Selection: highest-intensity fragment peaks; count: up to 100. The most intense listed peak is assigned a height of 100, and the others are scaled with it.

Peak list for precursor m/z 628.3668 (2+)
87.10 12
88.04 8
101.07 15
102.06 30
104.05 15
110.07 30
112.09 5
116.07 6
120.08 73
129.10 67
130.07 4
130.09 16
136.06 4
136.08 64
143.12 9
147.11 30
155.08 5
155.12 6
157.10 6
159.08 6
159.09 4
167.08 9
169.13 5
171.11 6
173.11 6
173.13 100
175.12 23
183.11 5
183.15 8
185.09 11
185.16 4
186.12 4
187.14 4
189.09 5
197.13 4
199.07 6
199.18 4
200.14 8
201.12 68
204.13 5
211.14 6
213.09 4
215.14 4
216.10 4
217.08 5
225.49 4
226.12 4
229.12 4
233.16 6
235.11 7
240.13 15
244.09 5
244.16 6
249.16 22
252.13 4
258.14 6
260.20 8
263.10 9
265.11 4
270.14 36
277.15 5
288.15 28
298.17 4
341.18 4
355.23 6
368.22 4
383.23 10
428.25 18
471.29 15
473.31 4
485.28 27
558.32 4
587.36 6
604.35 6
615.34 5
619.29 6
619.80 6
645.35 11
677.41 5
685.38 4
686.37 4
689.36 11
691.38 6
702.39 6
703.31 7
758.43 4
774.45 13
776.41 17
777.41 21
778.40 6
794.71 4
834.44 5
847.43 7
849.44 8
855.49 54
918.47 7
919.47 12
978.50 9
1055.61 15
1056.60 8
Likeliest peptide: TVSLPLSSPNIK (99%)
Molecular formula: C56H98N14O18; Monoisotopic mass: 1254.7184 Da; Mass error: +0.6 ppm; Observed mass: 1254.719 Da; Order taken from the database: T1-V2, P9-N10
Fragment assignments: y1-H2O+ (129.10) | y1-NH3+ (130.09) | y1+ (147.11) | a2+ (173.13) | b2-H2O+ (183.11) | b2+ (201.12) | y2+ (260.20) | b3-H2O+ (270.14) | b3+ (288.15) | internal SLP (298.17) | b4-H2O+ (383.23) | y8++ (428.25) | y4+ (471.29) | y5+ (558.32) | y6+ (645.35) | y7+ (758.43) | y8+ (855.49) | y10+ (1055.61)

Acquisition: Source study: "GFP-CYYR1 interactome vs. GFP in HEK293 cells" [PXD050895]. Material from Homo sapiens was analysed. The sample: strain: HEK293; material: cell lysate; extract: GFP-Trap affinity pull-down. Proteins were digested with trypsin. Instrument: Q Exactive HF-X (fragmentation by HCD).